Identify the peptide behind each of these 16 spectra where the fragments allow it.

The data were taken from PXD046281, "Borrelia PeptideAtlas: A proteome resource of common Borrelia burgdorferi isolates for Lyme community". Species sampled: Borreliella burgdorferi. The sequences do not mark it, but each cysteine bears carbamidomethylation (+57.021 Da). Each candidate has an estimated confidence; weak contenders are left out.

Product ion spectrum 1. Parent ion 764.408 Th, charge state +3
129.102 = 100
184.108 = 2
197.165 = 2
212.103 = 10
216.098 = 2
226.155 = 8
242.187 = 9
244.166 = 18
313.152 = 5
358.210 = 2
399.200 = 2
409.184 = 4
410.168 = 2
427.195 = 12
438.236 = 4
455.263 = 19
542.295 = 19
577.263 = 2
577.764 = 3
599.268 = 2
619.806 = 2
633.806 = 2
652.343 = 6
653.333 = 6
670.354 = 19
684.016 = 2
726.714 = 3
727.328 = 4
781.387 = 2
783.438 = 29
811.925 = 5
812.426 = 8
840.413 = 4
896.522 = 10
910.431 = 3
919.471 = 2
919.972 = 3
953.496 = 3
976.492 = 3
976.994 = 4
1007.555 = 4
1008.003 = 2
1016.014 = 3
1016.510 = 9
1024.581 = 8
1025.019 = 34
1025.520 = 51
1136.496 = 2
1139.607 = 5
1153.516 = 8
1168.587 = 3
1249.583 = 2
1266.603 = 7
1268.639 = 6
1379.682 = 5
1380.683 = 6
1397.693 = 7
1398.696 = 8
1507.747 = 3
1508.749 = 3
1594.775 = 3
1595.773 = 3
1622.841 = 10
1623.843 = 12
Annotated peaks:
y2 +PK 244.166
y3 +N 358.210
y4 +P 455.263
y5 +S 542.295
y6 +Q 670.354
y7 +I 783.438
y8 +I 896.522
y9 +Q 1024.581
y10 +D 1139.607
y12 +EE 1397.693
y14 +PK 1622.841
y14++ 811.925
y16++ +TN 919.471
y17++ +N 976.492
y18++ +P 1025.019
b2 +IK 242.187
y1-H2O 129.102
y2-H2O 226.155
y4-NH3 438.236
y6-H2O 652.343
y6-NH3 653.333
y9-NH3 1007.555
y12-H2O 1379.682
y13-NH3 1508.749
y18-H2O++ 1016.014
y18-NH3++ 1016.510
internal-PN-CO 184.108
internal-PN 212.103
internal-NT 216.098
internal-PNT 313.152
internal-PNTN 427.195
internal-PKEED 599.268
internal-PKEEDQ 727.328
y14++ isotope 812.426
y16++ isotope 919.972
y17++ isotope 976.994
y18++ isotope 1025.520
y12-H2O isotope 1380.683
y12 isotope 1398.696
y14 isotope 1623.843
Candidate: IKPNTNPKEEDQIIQSPNPK as its M+1 isotope 0.90
Measured neutral mass: 2290.202 Da (M+1 peak) | Order not shown by the fragments: I1-K2, T5-N6, P7-K8, P19-K20

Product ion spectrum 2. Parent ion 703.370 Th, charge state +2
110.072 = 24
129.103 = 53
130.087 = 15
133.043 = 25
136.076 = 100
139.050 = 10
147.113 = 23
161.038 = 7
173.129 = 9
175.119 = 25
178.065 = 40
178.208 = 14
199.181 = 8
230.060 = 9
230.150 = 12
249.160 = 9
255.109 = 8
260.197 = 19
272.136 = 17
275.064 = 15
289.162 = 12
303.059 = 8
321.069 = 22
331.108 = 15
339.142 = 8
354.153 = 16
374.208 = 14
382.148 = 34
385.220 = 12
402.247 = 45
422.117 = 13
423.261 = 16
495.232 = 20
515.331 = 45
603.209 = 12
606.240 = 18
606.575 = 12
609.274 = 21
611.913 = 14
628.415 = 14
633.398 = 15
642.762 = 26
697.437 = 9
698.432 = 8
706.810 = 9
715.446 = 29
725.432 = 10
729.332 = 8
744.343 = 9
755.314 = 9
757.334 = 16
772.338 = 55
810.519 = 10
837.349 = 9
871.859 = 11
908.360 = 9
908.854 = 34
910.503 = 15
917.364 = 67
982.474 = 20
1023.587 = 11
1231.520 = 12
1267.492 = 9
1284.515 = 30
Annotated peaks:
y1 +K 147.113
y2 +I 260.197
y3 +Y 423.261
y5 +PI 633.398
y7 +NY 910.503
y8 +I 1023.587
b5 609.274
b6 +Y 772.338
b8 +PI 982.474
y1-H2O 129.103
y1-NH3 130.087
b6-NH3 755.314
a6 744.343
internal-YPI 374.208
immonium H 110.072
immonium Y 136.076
Candidate: [Acetyl]-SN[Deamidated]HINYPIYIK as its M+1 isotope 0.90
Measured neutral mass: 1404.725 Da (M+1 peak) | Order not shown by the fragments: S1-H3, P7-I8

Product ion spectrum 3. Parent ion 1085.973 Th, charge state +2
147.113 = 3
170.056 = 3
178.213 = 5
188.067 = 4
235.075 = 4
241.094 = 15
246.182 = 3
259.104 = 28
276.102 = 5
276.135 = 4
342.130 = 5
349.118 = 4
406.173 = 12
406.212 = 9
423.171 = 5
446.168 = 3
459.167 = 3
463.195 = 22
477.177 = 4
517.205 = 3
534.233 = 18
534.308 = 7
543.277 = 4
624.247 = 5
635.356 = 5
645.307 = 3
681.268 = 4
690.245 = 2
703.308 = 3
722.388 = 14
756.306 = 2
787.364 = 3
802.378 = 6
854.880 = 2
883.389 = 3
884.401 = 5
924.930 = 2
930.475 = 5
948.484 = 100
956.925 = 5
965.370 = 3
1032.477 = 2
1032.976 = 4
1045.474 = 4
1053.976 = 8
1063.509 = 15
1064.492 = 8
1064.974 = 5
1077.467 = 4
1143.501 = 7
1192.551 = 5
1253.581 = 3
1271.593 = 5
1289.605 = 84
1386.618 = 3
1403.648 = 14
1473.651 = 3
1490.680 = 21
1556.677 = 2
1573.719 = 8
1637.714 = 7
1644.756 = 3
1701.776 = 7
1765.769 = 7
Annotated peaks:
y1 +K 147.113
y2 +V 246.182
y3 +C 406.212
y4 +K 534.308
y5 +T 635.356
y6 +S 722.388
y8 +PE 948.484
y9 +D 1063.509
y10 +E 1192.551
y11 +P 1289.605
y11++ 645.307
y12 +N 1403.648
y13 +S 1490.680
y14 +M[Oxidation] 1637.714
y15++ +A 854.880
y16 +G 1765.769
y16++ 883.389
y17++ +F 956.925
y8-H2O 930.475
y11-H2O 1271.593
y12-NH3 1386.618
y13-NH3 1473.651
y14-CH4SO 1573.719
y15-CH4SO 1644.756
y16-CH4SO 1701.776
y17-CH4SO++ 924.930
b8-CH4SO 703.308
internal-M[Oxidation]S 235.075
internal-GAM[Oxidation] 276.102
internal-AFG 276.135
internal-PED 342.130
internal-M[Oxidation]SN 349.118
internal-FGAM[Oxidation] 423.171
internal-M[Oxidation]SNP 446.168
internal-PESTK 543.277
Candidate: [Acetyl]-GSAFGAM[Oxidation]SNPEDPESTKCVK as its M+1 isotope 0.99
Measured neutral mass: 2169.931 Da (M+1 peak) | Order not shown by the fragments: G1-A3, P13-E14

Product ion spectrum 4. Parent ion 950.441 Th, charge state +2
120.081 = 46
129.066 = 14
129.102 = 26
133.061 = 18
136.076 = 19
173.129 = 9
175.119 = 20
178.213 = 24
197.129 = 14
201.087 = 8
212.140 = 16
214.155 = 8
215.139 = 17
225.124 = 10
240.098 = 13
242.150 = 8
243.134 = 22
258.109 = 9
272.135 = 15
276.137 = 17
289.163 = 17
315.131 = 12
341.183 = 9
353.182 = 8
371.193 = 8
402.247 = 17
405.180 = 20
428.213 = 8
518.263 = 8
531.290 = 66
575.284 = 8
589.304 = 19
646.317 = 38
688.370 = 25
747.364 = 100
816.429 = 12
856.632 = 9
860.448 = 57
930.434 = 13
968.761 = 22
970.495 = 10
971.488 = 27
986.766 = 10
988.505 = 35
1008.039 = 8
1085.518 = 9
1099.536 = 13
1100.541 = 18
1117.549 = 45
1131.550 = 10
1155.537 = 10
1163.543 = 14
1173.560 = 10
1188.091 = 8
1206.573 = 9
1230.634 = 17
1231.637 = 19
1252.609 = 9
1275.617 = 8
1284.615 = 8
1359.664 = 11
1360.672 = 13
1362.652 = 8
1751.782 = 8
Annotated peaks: -
Candidate: none found
Measured neutral mass: 1898.867 Da

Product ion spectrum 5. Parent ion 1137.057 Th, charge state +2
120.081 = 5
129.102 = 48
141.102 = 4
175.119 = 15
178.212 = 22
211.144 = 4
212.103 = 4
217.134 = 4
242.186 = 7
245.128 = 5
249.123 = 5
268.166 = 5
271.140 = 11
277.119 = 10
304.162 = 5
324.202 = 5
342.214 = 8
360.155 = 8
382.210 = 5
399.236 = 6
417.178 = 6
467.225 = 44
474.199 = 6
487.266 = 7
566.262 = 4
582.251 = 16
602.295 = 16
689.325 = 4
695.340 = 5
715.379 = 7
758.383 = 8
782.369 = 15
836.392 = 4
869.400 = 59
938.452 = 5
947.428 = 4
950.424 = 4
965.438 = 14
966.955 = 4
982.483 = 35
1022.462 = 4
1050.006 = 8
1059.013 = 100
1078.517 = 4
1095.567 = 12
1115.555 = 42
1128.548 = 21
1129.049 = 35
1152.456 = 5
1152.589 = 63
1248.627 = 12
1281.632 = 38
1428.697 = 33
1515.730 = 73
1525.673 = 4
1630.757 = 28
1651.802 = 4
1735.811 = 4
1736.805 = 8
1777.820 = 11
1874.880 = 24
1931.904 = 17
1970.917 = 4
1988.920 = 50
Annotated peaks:
y1 +R 175.119
y2 +E 304.162
y3 +Y 467.225
y4 +D 582.251
y5 +I 695.340
y6 +S 782.369
y7 +S 869.400
y8 +I 982.483
y9 +L 1095.567
y10 +G 1152.589
y11 +E 1281.632
y12 +F 1428.697
y13 +S 1515.730
y14 +D 1630.757
y15 +F 1777.820
y16 +P 1874.880
y17 +G 1931.904
y18 +G 1988.920
y19++ +K 1059.013
y18-H2O 1970.917
y19-H2O++ 1050.006
internal-GGP 212.103
internal-PF-CO 217.134
internal-PF 245.128
internal-FE-CO 249.123
internal-FE 277.119
internal-PFD 360.155
internal-GPFD 417.178
immonium F 120.081
Candidate: [Acetyl]-IKGGPFDSFEGLISSIDYER as its M+1 isotope 0.99
Measured neutral mass: 2272.099 Da (M+1 peak) | Order not shown by the fragments: none

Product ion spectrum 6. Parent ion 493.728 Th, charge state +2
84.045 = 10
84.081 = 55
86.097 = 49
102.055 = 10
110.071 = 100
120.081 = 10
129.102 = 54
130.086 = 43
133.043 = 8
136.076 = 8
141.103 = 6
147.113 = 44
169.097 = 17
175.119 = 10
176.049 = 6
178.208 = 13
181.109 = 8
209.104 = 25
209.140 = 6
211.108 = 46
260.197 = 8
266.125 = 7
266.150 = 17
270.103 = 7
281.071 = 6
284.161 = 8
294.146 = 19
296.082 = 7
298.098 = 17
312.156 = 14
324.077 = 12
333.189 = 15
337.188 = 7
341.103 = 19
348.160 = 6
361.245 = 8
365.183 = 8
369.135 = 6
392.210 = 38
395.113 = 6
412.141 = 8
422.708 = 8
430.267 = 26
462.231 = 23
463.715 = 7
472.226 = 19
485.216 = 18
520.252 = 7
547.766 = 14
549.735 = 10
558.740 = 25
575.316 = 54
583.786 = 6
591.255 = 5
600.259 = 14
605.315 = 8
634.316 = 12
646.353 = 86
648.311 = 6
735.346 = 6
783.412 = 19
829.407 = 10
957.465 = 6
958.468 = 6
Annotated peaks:
y1 +R 175.119
y3 +AS 333.189
y4 +E 462.231
y5 +L 575.316
y6 +A 646.353
y7 +H 783.412
y7++ 392.210
immonium E-H2O 84.045
immonium L/I 86.097
immonium E 102.055
immonium H 110.071
immonium C(cam) 133.043
Candidate: [Acetyl]-CHALEASR as its M+1 isotope 0.90
Measured neutral mass: 985.441 Da (M+1 peak) | Order not shown by the fragments: A6-S7

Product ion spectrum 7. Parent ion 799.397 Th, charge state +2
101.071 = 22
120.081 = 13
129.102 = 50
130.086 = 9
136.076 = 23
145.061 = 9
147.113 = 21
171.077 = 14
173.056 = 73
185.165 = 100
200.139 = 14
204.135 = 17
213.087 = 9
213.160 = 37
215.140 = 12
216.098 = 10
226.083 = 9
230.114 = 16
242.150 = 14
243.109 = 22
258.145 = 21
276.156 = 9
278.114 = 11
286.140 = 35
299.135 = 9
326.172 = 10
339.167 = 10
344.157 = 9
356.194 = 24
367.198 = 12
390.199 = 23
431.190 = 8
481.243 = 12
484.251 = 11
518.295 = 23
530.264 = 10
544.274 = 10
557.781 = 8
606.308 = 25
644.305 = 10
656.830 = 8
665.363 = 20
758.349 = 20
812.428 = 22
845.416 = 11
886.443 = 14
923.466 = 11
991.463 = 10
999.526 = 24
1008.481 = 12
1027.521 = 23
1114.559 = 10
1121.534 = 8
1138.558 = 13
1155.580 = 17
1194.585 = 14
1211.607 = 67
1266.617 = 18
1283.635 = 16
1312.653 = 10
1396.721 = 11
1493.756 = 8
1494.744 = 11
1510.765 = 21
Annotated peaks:
y1 +K 147.113
y2 +G 204.135
y3 +Y 367.198
y4 +N 481.243
y5 +Y 644.305
y6 +N 758.349
y7 +K 886.443
y8 +L 999.526
y9 +D 1114.559
y9++ 557.781
y10 +P 1211.607
y10++ 606.308
y11 +T 1312.653
y11++ 656.830
y1-H2O 129.102
y1-NH3 130.086
y10-NH3 1194.585
internal-PDL 326.172
immonium Y 136.076
Candidate: [Acetyl]-EITPDLKNYNYGK as its M+1 isotope 0.99
Measured neutral mass: 1596.779 Da (M+1 peak) | Order not shown by the fragments: E1-I2

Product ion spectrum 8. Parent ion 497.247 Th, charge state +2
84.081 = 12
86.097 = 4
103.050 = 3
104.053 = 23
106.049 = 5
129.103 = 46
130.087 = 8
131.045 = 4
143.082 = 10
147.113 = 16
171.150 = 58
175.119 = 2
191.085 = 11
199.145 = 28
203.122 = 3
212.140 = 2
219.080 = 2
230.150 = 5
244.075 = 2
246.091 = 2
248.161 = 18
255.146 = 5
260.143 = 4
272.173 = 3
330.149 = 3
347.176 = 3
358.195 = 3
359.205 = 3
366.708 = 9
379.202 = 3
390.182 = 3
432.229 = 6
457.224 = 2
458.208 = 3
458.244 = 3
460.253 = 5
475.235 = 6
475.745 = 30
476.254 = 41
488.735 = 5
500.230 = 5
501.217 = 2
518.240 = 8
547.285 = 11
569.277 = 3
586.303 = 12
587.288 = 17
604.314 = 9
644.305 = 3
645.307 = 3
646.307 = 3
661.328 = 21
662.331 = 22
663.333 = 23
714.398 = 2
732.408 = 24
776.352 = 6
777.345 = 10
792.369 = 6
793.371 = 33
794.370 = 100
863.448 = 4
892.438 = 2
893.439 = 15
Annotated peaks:
y1 +K 147.113
y2 +T 248.161
y3 +M 379.202
y4 +P 476.254
y5 +Q 604.314
y6 +K 732.408
y6++ 366.708
y7 +M 863.448
y7++ 432.229
y1-H2O 129.103
y1-NH3 130.087
y2-H2O 230.150
y4-H2O 458.244
y5-H2O 586.303
y5-NH3 587.288
y6-H2O 714.398
y6-NH3++ 358.195
internal-PMT 330.149
internal-QPMT 458.208
immonium K-NH3 84.081
immonium M 104.053
Candidate: [Acetyl]-SMKQPMTK as its M+1 isotope 0.90
Measured neutral mass: 992.479 Da (M+1 peak) | Order not shown by the fragments: none

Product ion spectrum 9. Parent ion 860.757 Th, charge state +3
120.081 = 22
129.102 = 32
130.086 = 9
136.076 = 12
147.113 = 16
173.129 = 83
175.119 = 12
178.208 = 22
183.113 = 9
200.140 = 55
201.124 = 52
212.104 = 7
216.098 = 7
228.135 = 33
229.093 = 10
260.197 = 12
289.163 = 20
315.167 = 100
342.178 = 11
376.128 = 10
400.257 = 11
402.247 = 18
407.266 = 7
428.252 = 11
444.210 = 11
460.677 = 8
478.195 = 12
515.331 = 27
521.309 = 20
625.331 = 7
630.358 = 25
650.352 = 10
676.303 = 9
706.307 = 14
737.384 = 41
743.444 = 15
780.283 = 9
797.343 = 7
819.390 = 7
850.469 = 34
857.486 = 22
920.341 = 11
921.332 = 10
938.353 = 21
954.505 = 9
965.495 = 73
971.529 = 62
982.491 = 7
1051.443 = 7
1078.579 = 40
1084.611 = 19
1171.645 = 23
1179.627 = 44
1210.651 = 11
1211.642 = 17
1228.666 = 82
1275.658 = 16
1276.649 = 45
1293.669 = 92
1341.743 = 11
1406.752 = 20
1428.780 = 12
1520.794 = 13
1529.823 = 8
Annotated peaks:
y1 +R 175.119
y2 +N 289.163
y3 +I 402.247
y4 +L 515.331
y5 +D 630.358
y6 +L 743.444
y7 +N 857.486
y8 +N 971.529
y9 +L 1084.611
y10 +S 1171.645
y11 +G 1228.666
y12 +L 1341.743
y13 +S 1428.780
y14 +T 1529.823
y16++ +GI 850.469
b2 +NN 229.093
b3 +M[Oxidation] 376.128
b7 780.283
b9 +TG 938.353
b10 +I 1051.443
y8-NH3 954.505
y11-H2O 1210.651
y11-NH3 1211.642
b9-H2O 920.341
b9-NH3 921.332
internal-SLN 315.167
internal-LNN 342.178
Candidate: NNM[Oxidation]STTDTGITSLGSLNNLDLINR 0.99
Measured neutral mass: 2579.249 Da | Order not shown by the fragments: S4-D7

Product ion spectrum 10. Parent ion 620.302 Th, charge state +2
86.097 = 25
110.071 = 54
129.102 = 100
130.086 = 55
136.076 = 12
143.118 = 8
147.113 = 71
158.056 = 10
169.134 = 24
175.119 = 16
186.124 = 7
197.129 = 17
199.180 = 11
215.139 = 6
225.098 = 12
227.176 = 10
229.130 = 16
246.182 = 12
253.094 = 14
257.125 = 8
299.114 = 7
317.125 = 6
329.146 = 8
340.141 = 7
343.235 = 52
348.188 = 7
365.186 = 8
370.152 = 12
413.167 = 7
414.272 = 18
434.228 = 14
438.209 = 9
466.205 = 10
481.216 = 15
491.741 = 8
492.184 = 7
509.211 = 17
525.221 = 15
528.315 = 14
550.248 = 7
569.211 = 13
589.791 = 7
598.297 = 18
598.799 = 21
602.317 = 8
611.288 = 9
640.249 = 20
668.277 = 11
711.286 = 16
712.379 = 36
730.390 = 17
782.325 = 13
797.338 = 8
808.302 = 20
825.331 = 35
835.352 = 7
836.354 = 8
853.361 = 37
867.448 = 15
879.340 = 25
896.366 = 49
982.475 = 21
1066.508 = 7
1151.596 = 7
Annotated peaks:
y1 +K 147.113
y2 +V 246.182
y3 +P 343.235
y4 +A 414.272
y5 +N 528.315
y6 +W[Oxidation] 730.390
y7 +H 867.448
y7++ 434.228
y8 +D 982.475
y8++ 491.741
y1-H2O 129.102
y1-NH3 130.086
internal-HW[Oxidation]NA 525.221
internal-DHW[Oxidation]N 569.211
immonium H 110.071
Candidate: [Acetyl]-GGVDHW[Oxidation]NAPVK as its M+2 isotope 0.90
Measured neutral mass: 1238.589 Da (M+2 peak) | Order not shown by the fragments: G1-V3

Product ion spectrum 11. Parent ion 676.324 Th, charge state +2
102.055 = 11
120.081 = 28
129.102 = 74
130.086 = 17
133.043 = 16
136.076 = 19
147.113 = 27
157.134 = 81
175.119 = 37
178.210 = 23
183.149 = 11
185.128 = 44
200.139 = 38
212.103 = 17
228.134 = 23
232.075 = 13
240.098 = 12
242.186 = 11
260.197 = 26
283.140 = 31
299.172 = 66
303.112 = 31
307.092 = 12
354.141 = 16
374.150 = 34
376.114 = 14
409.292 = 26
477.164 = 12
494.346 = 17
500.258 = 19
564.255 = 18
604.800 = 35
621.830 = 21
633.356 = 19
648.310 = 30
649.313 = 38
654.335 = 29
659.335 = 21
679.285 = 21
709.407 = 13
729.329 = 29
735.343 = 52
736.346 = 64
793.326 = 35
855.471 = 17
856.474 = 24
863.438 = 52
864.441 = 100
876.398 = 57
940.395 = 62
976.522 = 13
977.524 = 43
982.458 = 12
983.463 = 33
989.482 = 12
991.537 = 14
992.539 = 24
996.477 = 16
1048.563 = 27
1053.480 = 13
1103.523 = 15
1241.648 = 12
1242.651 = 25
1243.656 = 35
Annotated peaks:
y1 +R 175.119
y5 564.255
y6 +N[Deamidated] 679.285
y7 +N 793.326
y8 +F 940.395
y9 +I 1053.480
b2 +AI 185.128
b3 +N 299.172
y5-CH4SO 500.258
y7-CH4SO 729.329
y8-CH4SO 876.398
y9-CH4SO 989.482
y10-CH4SO 1103.523
a2 157.134
immonium F 120.081
Candidate: AINIFNN[Deamidated]GNM[Oxidation]AR 0.98
Measured neutral mass: 1350.633 Da | Order not shown by the fragments: A1-I2, G8-A11

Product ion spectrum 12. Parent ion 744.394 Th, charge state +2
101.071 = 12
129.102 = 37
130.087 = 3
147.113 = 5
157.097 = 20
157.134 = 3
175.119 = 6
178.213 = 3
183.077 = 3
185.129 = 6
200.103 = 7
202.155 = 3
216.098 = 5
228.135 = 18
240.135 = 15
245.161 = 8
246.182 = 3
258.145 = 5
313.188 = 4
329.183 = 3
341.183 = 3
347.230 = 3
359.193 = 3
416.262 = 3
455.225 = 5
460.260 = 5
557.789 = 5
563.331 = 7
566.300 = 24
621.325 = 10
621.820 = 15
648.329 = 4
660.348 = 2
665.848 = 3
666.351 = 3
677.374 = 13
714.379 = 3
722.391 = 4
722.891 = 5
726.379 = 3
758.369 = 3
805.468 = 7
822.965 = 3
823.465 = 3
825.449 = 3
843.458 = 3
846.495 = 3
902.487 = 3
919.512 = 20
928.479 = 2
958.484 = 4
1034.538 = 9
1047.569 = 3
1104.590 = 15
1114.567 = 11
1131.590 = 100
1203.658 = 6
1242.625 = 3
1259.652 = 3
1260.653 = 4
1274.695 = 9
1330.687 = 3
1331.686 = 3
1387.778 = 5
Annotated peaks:
y1 +R 175.119
y3 +QL 416.262
y4 +F 563.331
y5 +N 677.374
y6 +K 805.468
y7 +N 919.512
y7++ 460.260
y8 +D 1034.538
y9 +P 1131.590
y9++ 566.300
y10 +Q 1259.652
y11 +A 1330.687
y11++ 665.848
y5-NH3 660.348
y7-NH3 902.487
y9-NH3 1114.567
y9-NH3++ 557.789
y10-NH3 1242.625
y10-H2O++ 621.325
y10-NH3++ 621.820
internal-AQ 200.103
internal-PDNK 455.225
immonium Q 101.071
y11++ isotope 666.351
y10 isotope 1260.653
y11 isotope 1331.686
Candidate: [Acetyl]-IAQPDNKNFQLR as its M+2 isotope 0.99
Measured neutral mass: 1486.773 Da (M+2 peak) | Order not shown by the fragments: Q10-L11

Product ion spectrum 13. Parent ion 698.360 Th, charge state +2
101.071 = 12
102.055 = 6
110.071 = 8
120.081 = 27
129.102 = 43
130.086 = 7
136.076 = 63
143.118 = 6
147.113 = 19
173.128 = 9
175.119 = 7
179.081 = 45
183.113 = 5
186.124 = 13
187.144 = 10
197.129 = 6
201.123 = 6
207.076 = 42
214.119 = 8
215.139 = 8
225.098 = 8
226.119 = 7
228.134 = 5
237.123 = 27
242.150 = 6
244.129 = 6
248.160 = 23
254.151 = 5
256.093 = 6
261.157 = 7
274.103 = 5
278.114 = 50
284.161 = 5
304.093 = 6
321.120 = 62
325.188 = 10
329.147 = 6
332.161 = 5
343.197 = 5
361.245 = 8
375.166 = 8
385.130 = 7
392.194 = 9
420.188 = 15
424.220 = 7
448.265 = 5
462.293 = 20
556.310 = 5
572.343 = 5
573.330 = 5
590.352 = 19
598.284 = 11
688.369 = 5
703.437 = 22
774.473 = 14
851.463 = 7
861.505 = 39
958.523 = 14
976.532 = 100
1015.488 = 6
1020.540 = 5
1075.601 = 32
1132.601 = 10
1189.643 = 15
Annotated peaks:
y1 +K 147.113
y2 +T 248.160
y3 +I 361.245
y4 +T 462.293
y5 +Q 590.352
y6 +I 703.437
y7 +A 774.473
y8 +S 861.505
y9 +D 976.532
y10 +V 1075.601
y1-H2O 129.102
y1-NH3 130.086
y5-H2O 572.343
y5-NH3 573.330
y9-H2O 958.523
internal-TI-CO 187.144
internal-TI-H2O 197.129
internal-TI 215.139
internal-IQ 242.150
internal-DSA-H2O 256.093
internal-DSA 274.103
internal-IQT-H2O 325.188
internal-IQT 343.197
immonium Q 101.071
immonium Y 136.076
Candidate: [Acetyl]-YN[Deamidated]VDSAIQTITK 0.80; [Acetyl]-YNVDSAIQTITK as its M+1 isotope 0.10
A deamidated peptide is hard to tell from a heavier isotope of the unmodified one.
Measured neutral mass: 1394.705 Da

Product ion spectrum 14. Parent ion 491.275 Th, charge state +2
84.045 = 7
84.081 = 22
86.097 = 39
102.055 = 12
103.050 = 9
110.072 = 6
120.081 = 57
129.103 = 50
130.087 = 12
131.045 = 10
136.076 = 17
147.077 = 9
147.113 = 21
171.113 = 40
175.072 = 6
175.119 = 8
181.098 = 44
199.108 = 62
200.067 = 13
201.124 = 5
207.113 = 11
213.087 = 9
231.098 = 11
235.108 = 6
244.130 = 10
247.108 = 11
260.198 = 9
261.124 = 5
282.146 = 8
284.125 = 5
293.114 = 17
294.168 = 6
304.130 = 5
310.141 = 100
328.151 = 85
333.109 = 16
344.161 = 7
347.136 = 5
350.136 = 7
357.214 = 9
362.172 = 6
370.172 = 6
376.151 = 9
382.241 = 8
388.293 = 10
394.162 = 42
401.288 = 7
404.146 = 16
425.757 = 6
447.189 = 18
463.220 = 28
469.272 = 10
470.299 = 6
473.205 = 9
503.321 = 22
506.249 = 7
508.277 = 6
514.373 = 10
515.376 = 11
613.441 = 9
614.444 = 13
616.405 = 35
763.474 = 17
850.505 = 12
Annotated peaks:
y1 +K 147.113
y2 +I 260.198
y3 +K 388.293
y4 +D 503.321
y5 +L 616.405
y6 +F 763.474
y6++ 382.241
y7 +S 850.505
y7++ 425.757
y1-H2O 129.103
y1-NH3 130.087
a1 102.055
internal-LDK 357.214
internal-SFLD 463.220
internal-LDKI 470.299
immonium K-NH3 84.081
immonium L/I 86.097
immonium F 120.081
Candidate: [Acetyl]-SSFLDKIK as its M+2 isotope 0.90
Measured neutral mass: 980.535 Da (M+2 peak) | Order not shown by the fragments: none

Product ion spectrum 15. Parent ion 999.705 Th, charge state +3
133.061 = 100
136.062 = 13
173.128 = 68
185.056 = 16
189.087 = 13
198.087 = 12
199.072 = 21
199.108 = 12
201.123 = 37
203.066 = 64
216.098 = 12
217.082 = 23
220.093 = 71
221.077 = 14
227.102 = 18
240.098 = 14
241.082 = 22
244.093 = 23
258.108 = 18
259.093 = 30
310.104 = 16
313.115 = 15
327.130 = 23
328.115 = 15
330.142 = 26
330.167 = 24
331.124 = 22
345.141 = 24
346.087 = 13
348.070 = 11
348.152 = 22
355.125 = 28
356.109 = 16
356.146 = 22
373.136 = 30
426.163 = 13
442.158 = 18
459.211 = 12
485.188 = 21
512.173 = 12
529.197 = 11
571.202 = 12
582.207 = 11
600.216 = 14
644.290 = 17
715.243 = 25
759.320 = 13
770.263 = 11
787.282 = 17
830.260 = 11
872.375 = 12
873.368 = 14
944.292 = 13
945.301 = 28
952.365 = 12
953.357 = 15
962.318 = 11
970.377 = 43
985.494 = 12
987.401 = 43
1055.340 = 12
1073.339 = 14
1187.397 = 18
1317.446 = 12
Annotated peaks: -
Candidate: no peptide assigned
Measured neutral mass: 2996.093 Da

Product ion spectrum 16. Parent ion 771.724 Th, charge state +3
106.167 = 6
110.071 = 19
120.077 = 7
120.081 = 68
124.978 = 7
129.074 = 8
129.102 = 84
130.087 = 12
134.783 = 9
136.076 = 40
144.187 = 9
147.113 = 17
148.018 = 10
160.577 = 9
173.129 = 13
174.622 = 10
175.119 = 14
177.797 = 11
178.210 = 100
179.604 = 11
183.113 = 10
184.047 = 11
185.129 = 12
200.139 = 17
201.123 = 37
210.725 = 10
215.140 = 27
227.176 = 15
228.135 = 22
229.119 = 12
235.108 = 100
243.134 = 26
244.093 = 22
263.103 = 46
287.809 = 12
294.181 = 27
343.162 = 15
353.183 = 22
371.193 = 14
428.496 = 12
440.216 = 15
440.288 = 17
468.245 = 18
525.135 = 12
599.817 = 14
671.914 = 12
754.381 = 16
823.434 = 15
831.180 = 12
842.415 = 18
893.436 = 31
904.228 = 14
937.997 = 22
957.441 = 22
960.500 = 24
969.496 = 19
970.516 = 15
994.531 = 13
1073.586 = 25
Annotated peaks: -
Candidate: unidentified
Measured neutral mass: 2312.150 Da